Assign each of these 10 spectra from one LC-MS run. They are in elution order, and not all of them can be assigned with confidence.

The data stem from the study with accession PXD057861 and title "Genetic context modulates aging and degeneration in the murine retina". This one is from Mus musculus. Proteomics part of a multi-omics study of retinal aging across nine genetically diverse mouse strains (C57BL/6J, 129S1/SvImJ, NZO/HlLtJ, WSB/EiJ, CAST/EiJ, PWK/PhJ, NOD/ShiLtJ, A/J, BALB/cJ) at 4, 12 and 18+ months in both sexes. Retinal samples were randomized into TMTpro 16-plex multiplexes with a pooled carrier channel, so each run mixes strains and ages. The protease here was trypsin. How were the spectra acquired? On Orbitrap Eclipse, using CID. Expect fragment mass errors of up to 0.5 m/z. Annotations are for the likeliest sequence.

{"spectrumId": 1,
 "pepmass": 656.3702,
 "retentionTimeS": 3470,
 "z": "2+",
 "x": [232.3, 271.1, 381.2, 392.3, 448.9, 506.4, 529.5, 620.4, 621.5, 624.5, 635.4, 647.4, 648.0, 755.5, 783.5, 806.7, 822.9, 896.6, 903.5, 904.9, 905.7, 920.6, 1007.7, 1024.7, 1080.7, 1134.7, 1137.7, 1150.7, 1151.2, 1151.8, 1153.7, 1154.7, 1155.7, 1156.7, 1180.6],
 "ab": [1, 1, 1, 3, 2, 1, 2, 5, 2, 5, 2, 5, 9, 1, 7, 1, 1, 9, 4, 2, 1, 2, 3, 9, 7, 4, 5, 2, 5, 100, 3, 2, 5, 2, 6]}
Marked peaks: 392.3 = b1 | 620.4 = b3 | 621.5 = b3 isotope | 647.4 = p-18^2 | 783.5 = b4 | 896.6 = b5 | 903.5 = y7-17 | 920.6 = y7 | 1007.7 = b6-17 | 1024.7 = b6 | 1137.7 = b7
Peptide candidates:
1. [+304.2071]-SNNYLQIR, 0.99
Modified residues: a TMTpro tag on the N-terminus | Precursor error: -0.7 ppm | Cleavages seen: 6 of 7 | From protein: Neural cell adhesion molecule 1 (Ncam1, P13595) | Protein positions: 170-177

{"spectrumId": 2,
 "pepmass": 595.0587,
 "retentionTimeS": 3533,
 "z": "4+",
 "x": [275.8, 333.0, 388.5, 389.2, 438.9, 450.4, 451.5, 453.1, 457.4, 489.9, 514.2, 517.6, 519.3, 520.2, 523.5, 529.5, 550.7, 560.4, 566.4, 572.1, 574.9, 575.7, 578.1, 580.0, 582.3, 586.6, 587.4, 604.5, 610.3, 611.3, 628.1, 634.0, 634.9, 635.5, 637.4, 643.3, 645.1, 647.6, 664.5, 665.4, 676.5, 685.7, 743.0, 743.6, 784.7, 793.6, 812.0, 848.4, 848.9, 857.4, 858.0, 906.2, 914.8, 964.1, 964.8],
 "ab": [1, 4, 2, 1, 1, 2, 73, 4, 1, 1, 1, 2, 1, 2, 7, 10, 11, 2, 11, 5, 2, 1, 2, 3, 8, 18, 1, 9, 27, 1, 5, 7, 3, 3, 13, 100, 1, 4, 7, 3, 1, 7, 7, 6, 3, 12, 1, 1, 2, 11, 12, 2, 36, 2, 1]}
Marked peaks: 333.0 = y3^2 | 451.5 = y1 | 550.7 = y2 | 582.3 = y8-18^2 | 647.6 = y3-17 | 664.5 = y3 | 665.4 = y3 isotope | 685.7 = b9^2 | 743.0 = b10^2 | 784.7 = b11-18^2 | 793.6 = b11^2 | 857.4 = b12^2 | 914.8 = b13^2
Peptide candidates:
1. [+304.2071]-IYSHMTC[+57.0215]ATDTQNVK[+304.2071], 0.99
Modified residues: a TMTpro tag on the N-terminus, carbamidomethylation on C7 and a TMTpro tag on K15 | Precursor error: -0.3 ppm | Cleavages seen: 6 of 14

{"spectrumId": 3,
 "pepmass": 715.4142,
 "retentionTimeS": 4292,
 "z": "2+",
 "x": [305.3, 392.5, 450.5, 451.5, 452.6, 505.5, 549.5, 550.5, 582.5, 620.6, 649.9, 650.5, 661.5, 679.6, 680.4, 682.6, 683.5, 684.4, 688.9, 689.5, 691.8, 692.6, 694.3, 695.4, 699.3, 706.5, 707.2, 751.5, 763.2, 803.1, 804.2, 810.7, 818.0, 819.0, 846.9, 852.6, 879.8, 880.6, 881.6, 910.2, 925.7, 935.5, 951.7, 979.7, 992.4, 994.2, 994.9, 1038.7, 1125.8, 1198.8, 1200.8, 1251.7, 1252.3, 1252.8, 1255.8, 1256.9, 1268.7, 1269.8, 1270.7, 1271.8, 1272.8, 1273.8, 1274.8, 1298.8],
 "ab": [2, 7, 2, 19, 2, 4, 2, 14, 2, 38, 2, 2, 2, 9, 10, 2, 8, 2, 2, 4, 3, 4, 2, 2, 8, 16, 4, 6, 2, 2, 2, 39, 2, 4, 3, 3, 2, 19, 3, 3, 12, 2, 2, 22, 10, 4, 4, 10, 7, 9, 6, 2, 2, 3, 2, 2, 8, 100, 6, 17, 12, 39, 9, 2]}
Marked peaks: 392.5 = b1 | 451.5 = y1 | 452.6 = y1 isotope | 505.5 = b2 | 550.5 = y2 | 620.6 = b3 | 679.6 = y3 | 706.5 = p-18^2 | 751.5 = b4 | 810.7 = y4 | 852.6 = a5 | 880.6 = b5 | 881.6 = b5 isotope | 925.7 = y5 | 951.7 = a6 | 979.7 = b6 | 1038.7 = y6
Peptide candidates:
1. [+304.2071]-SLDMEVK[+304.2071], 0.99
Modified residues: a TMTpro tag on the N-terminus and a TMTpro tag on K7 | Precursor error: -0.3 ppm | Cleavages seen: 6 of 6 | From protein: Endophilin-A1 (Sh3gl2, Q62420) | Protein positions: 130-136

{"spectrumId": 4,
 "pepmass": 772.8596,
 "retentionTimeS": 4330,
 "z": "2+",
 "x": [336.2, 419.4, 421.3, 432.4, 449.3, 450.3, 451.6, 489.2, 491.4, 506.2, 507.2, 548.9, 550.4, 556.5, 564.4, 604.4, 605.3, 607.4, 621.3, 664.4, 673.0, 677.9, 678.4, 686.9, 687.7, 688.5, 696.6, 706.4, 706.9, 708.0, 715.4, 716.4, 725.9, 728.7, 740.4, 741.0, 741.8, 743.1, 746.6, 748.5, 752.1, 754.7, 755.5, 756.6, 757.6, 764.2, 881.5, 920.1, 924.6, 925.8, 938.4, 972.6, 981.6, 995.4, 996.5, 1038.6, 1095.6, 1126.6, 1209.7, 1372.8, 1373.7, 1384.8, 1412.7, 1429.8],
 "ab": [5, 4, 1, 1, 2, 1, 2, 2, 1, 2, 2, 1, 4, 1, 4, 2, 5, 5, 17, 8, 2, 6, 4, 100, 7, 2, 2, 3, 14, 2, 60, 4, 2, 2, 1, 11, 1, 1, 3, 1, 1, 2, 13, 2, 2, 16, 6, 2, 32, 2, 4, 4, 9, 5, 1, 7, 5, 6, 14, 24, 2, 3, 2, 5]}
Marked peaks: 336.2 = y3 | 419.4 = b1 | 489.2 = y5-18 | 550.4 = b2 | 564.4 = y6 | 604.4 = y7-17 | 607.4 = b3 | 621.3 = y7 | 664.4 = b4 | 764.2 = p-18^2 | 881.5 = y9 | 924.6 = b6 | 925.8 = b6 isotope | 938.4 = y10 | 981.6 = b7 | 995.4 = y11 | 996.5 = y11 isotope | 1038.6 = b8 | 1095.6 = b9 | 1126.6 = y12 | 1209.7 = b10 | 1372.8 = b11 | 1373.7 = b11 isotope | 1412.7 = b12-17 | 1429.8 = b12
Peptide candidates:
1. [+304.2071]-NMGGPYGGGNYGP, 0.99
Modified residues: a TMTpro tag on the N-terminus | Precursor error: -0.2 ppm | Cleavages seen: 11 of 12 | From protein: Heterogeneous nuclear ribonucleoproteins A2/B1 (Hnrnpa2b1, O88569) | Protein positions: 326-338

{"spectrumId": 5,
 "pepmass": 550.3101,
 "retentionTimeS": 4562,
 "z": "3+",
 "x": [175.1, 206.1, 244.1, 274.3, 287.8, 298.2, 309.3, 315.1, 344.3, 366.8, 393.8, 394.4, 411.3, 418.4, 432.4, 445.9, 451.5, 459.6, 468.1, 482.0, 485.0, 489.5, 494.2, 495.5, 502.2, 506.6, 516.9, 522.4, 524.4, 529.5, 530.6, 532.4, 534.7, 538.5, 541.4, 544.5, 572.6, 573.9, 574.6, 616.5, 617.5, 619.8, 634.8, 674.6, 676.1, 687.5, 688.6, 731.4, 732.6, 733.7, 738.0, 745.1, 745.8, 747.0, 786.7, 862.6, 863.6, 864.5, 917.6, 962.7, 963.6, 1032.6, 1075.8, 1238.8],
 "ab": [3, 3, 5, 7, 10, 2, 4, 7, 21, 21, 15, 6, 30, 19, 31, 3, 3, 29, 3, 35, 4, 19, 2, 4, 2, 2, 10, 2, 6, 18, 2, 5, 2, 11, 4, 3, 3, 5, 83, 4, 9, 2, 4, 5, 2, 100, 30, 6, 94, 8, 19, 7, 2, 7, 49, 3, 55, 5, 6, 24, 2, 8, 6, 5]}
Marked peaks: 274.3 = y2 | 287.8 = y4^2 | 344.3 = y5^2 | 366.8 = b4^2 | 393.8 = y6^2 | 411.3 = y3 | 418.4 = b1 | 432.4 = b5^2 | 459.6 = y7^2 | 482.0 = b6^2 | 489.5 = b2 | 516.9 = y8^2 | 529.5 = b7-18^2 | 538.5 = b7^2 | 574.6 = y4 | 616.5 = y10^2 | 617.5 = b3 | 687.5 = y5 | 732.6 = b4 | 733.7 = b4 isotope | 738.0 = b10^2 | 786.7 = y6 | 863.6 = b5 | 864.5 = b5 isotope | 917.6 = y7 | 962.7 = b6 | 963.6 = b6 isotope | 1032.6 = y8 | 1075.8 = b7 | 1238.8 = b8
Peptide candidates:
1. [+304.2071]-IAQDMVLYHVR, 0.99
Modified residues: a TMTpro tag on the N-terminus | Precursor error: -0.4 ppm | Cleavages seen: 10 of 10 | From protein: Rod cGMP-specific 3',5'-cyclic phosphodiesterase subunit beta (Pde6b, P23440) | Protein positions: 447-457

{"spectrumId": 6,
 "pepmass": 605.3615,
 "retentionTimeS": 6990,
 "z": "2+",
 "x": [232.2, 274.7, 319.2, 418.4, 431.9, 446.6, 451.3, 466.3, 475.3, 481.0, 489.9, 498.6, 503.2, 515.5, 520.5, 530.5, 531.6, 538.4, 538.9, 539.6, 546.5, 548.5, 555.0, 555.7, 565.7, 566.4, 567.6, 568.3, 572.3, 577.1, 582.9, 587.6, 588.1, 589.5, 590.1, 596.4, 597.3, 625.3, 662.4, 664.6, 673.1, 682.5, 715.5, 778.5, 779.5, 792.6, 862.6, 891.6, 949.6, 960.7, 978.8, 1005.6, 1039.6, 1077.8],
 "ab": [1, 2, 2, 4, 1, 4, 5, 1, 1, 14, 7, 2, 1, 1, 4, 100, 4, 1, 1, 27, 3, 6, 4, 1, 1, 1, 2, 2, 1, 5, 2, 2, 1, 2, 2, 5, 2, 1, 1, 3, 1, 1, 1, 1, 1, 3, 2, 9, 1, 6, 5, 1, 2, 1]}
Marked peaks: 319.2 = y3 | 418.4 = b1 | 546.5 = y6 | 664.6 = b3 | 792.6 = y8 | 891.6 = b6 | 960.7 = b7-18 | 978.8 = b7
Peptide candidates:
1. [+304.2071]-IFVGGLSVN, 0.90
Modified residues: a TMTpro tag on the N-terminus | Precursor error: -0.4 ppm | Cleavages seen: 4 of 8 | From protein: RNA-binding protein Musashi homolog 1 (Msi1, Q61474) | Protein positions: 111-119

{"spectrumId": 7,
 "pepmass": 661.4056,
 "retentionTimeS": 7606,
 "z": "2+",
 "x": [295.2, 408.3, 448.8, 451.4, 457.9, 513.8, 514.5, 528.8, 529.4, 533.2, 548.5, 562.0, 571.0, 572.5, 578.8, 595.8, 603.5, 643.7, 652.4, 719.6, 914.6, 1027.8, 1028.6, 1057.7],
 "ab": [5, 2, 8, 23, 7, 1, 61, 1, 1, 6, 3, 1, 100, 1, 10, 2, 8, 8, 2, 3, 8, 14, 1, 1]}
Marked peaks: 295.2 = y2 | 408.3 = y3 | 603.5 = b3 | 719.6 = y6 | 914.6 = b6 | 1027.8 = b7 | 1028.6 = b7 isotope
Peptide candidates:
1. [+304.2071]-IGQPTLLLY, 0.75

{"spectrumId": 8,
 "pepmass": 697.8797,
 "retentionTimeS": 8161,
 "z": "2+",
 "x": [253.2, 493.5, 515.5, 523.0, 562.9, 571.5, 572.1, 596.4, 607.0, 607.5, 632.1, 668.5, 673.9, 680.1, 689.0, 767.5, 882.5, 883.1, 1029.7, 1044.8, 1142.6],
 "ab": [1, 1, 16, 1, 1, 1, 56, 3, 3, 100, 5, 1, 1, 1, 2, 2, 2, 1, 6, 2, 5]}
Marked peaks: 253.2 = y2 | 515.5 = b6^2 | 668.5 = b3 | 767.5 = b4 | 882.5 = b5 | 1029.7 = b6 | 1142.6 = b7
Peptide candidates:
1. [+304.2071]-VTYVDFLAY, 0.90
Modified residues: a TMTpro tag on the N-terminus | Precursor error: -0.4 ppm | Cleavages seen: 5 of 8

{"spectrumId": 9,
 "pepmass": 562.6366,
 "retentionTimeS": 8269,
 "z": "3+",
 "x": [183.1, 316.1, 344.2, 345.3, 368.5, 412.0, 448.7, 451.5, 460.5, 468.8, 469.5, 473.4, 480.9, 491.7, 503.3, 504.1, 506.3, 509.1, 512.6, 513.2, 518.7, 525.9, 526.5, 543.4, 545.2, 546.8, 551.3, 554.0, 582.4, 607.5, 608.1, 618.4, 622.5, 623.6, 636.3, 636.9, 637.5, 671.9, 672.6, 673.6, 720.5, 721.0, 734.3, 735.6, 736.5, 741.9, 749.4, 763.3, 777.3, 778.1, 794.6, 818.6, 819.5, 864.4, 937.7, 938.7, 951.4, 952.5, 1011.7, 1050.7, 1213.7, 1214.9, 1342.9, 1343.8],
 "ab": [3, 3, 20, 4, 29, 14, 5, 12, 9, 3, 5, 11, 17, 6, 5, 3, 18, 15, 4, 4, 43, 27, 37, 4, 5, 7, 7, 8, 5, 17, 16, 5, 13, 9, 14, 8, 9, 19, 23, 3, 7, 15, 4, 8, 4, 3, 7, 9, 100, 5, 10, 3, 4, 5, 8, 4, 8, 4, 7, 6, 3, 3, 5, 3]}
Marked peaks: 344.2 = y3 | 368.5 = b4^2 | 412.0 = b5^2 | 460.5 = b6-18^2 | 469.5 = b6^2 | 473.4 = y4 | 525.9 = b7^2 | 551.3 = b2 | 607.5 = b8^2 | 618.4 = y5-18 | 622.5 = b3 | 636.3 = y5 | 671.9 = b9^2 | 720.5 = b10^2 | 735.6 = b4 | 736.5 = b4 isotope | 749.4 = y6 | 777.3 = b11^2 | 794.6 = a5 | 864.4 = y7 | 937.7 = b6 | 938.7 = b6 isotope | 951.4 = y8 | 952.5 = y8 isotope | 1050.7 = b7 | 1213.7 = b8 | 1342.9 = b9 | 1343.8 = b9 isotope
Peptide candidates:
1. [+304.2071]-FVAISDLYEPID, 0.90
Modified residues: a TMTpro tag on the N-terminus | Precursor error: -0.3 ppm | Cleavages seen: 10 of 11 | From protein: Rab GDP dissociation inhibitor alpha (Gdi1, P50396) | Protein positions: 380-391

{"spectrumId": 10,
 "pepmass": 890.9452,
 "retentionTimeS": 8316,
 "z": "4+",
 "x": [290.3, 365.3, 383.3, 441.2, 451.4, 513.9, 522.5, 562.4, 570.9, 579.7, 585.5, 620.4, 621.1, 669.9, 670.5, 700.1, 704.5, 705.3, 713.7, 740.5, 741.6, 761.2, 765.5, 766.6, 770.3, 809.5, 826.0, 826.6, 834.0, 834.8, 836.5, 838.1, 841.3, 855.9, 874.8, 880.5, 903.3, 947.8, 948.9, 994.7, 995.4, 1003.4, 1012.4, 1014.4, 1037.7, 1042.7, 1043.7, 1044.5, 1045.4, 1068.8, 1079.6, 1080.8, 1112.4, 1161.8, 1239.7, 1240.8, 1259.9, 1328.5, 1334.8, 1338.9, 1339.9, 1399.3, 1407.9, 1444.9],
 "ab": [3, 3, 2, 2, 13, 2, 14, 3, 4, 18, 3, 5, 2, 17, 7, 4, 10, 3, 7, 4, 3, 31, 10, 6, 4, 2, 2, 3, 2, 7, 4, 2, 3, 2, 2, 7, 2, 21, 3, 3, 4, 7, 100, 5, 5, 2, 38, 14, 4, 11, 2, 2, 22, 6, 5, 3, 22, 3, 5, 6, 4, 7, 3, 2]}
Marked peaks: 290.3 = y2^2 | 451.4 = y1 | 522.5 = b6^2 or b2-17 | 579.7 = y2 | 669.9 = b9^2 | 761.2 = b11-18^2 | 765.5 = y3 | 834.8 = b12^2 | 836.5 = y4 | 880.5 = b5 | 947.8 = y13^2 | 1012.4 = y14^2 | 1014.4 = b15^2 | 1043.7 = b6 | 1044.5 = b6 isotope | 1068.8 = y15^2 | 1079.6 = y6 | 1112.4 = y16^2 | 1161.8 = y17^2 | 1239.7 = b8 | 1240.8 = b8 isotope | 1259.9 = y19^2 | 1334.8 = b20^2 | 1338.9 = b9 | 1339.9 = b9 isotope | 1407.9 = b10-18
Peptide candidates:
1. [+304.2071]-SFVQNYPVVSIEDPFD[-18.0106]QDDWGAWQK[+304.2071], 0.25
2. [+304.2071]-SFVQNYPVVSIEDPFDQD[-18.0106]DWGAWQK[+304.2071], 0.25
3. [+304.2071]-SFVQNYPVVSIEDPFDQDD[-18.0106]WGAWQK[+304.2071], 0.25
4. [+304.2071]-SFVQNYPVVSIED[-18.0106]PFDQDDWGAWQK[+304.2071], 0.05
From protein: Alpha-enolase (Eno1, P17182) | Protein positions: 282-306